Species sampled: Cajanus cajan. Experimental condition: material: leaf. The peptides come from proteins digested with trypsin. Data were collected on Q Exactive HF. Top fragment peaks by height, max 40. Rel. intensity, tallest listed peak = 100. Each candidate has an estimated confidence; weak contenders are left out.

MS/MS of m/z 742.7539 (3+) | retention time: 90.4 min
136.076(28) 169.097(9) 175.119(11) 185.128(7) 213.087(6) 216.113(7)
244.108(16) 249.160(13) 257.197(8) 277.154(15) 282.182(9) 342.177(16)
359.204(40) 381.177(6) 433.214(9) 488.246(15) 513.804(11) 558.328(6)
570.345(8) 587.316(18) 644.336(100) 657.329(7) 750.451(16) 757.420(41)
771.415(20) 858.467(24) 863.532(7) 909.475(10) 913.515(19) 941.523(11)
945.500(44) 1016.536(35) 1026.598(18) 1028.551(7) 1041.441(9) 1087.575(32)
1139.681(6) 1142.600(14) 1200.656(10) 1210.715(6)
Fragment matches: immonium Y at 136.076; internal PA at 169.097; y1 at 175.119; internal AI at 185.128; internal PD at 213.087; internal IY-CO at 249.160; b2 at 257.197; internal IY at 277.154; internal PAI at 282.182; y3-NH3 at 342.177; y3 at 359.204; internal PDPA at 381.177; y4 at 488.246; b9^2 at 513.804; internal PAIYL at 558.328; b10^2 at 570.345; y5 at 587.316; y6 at 644.336; internal PDPAIY at 657.329; b7 at 750.451; y7 at 757.420; y8 at 858.467; b8 at 913.515; y9 at 945.500; y10 at 1016.536; b9 at 1026.598; y11 at 1087.575; b10 at 1139.681; y12 at 1200.656; b11 at 1210.715
Interpretation: KKPDPAIYLLAASTLGVEPSR
Posterior probability: 99%
Modified residues: none
Mass error: -0.9 ppm
Share of listed intensity explained: 84%
Bonds covered: 14 of 20
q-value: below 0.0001
Organism: Cajanus cajan
Neutral mass: 2225.240 Da
Order not fixed by the main ion series: P3-I7, P19-S20